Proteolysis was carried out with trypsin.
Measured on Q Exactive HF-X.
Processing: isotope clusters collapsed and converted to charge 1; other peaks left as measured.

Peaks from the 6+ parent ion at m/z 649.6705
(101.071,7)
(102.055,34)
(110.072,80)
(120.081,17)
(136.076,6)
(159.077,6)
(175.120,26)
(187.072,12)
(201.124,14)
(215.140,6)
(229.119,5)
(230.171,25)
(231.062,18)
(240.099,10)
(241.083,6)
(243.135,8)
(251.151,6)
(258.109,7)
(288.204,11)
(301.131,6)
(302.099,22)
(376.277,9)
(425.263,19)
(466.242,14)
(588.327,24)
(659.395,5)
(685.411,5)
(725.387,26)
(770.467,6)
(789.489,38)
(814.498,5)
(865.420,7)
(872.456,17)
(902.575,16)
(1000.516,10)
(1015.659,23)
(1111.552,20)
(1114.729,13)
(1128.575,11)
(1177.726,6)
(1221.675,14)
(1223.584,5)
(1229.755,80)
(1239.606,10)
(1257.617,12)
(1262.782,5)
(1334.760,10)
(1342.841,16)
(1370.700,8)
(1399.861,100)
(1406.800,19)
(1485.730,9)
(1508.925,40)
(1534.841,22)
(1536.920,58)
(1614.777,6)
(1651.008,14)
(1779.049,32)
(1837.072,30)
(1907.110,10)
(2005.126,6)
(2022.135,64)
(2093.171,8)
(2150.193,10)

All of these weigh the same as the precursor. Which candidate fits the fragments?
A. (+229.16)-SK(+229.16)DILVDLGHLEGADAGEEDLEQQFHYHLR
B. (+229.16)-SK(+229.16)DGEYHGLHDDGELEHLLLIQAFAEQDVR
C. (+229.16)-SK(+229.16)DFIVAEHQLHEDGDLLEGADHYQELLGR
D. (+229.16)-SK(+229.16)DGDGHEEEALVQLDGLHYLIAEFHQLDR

Option A. Matched b and y fragment ions: 25 for A, 2 for B, 2 for C and 3 for D.

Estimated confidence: 0.99
What each peak is:
m/z 175.120: y1
m/z 288.204: y2
m/z 425.263: y3
m/z 588.327: y4
m/z 725.387: y5
m/z 872.456: y6
m/z 1000.516: y7
m/z 1128.575: y8
m/z 1257.617: y9
m/z 1370.700: y10
m/z 1485.730: y11
m/z 1614.777: y12
m/z 789.489: b3
m/z 902.575: b4
m/z 1015.659: b5
m/z 1114.729: b6
m/z 1229.755: b7
m/z 1342.841: b8
m/z 1399.861: b9
m/z 1536.920: b10
m/z 1779.049: b12
m/z 1907.110: b14
m/z 2022.135: b15
m/z 2093.171: b16
m/z 2150.193: b17
m/z 1111.552: y8-NH3
m/z 1239.606: y9-H2O
m/z 1508.925: a10
m/z 159.077: internal EG-CO
m/z 187.072: internal EG
m/z 201.124: internal DI-CO
m/z 215.140: internal LE-CO
m/z 229.119: internal DI
m/z 240.099: internal EQ-H2O
m/z 243.135: internal LE
m/z 251.151: internal HL
m/z 258.109: internal EQ
m/z 301.131: internal HY
m/z 101.071: immonium Q
m/z 102.055: immonium E
m/z 110.072: immonium H
m/z 120.081: immonium F
m/z 136.076: immonium Y
m/z 230.171: whole tag